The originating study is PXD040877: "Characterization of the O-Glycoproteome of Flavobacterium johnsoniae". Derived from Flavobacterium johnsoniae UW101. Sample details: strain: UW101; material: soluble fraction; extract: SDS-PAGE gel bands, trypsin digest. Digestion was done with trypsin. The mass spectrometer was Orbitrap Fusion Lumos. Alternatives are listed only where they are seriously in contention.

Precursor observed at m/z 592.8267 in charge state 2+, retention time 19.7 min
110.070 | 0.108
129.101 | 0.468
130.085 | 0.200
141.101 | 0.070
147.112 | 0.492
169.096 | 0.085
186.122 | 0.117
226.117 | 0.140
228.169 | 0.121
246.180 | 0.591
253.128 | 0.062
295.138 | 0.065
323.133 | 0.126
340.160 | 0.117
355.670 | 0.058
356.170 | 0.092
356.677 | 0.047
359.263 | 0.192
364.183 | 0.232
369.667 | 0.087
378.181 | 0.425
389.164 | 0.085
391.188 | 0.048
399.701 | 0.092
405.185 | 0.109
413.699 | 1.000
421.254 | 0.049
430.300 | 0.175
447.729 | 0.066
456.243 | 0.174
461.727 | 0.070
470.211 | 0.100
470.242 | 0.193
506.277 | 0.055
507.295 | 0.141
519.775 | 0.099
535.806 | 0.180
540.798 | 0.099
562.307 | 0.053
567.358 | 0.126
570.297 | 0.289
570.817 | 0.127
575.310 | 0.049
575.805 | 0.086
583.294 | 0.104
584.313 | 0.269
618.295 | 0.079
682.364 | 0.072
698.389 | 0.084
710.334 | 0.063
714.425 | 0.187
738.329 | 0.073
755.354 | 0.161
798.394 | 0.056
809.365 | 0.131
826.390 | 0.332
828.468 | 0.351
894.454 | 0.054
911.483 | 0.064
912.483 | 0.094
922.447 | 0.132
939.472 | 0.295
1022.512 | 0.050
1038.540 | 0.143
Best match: NGK(cam)NFHAIVK - fairly confident, 90%
Modified residues: carbamidomethylation on K3
Formula: C53H85N17O14
Calculated monoisotopic mass: 1183.6462 Da
Precursor mass error: -6.2 ppm
Bonds covered: 9 of 9
Source protein: PAS/PAC sensor protein (Fjoh_2525, A5FGW8)
Neutral mass: 1183.639 Da
Peak identities: 413.699 [b7²⁺], 246.180 [y2], 147.112 [y1], 129.101 [y1-H2O], 378.181 [b6²⁺], 828.468 [y7], 826.390 [b7], 939.472 [b8], 584.313 [p-NH3²⁺], 130.085 [y1-NH3], 470.242 [b8²⁺], 359.263 [y3], 714.425 [y6], 535.806 [y9²⁺], 430.300 [y4], 755.354 [b6], 1038.540 [b9], 507.295 [y8²⁺], 922.447 [b8-NH3], 809.365 [b7-NH3], 567.358 [y5], 228.169 [y2-H2O], 340.160 [b3-NH3], 405.185 [b7-NH3²⁺], 110.070 [imm H], 470.211 [internal NFHA], 519.775 [b9²⁺], 356.170 [internal FHA], 369.667 [b6-NH3²⁺], 618.295 [b5], 738.329 [b6-NH3], 461.727 [b8-NH3²⁺], 911.483 [a8], 798.394 [a7], 421.254 [internal HAIV]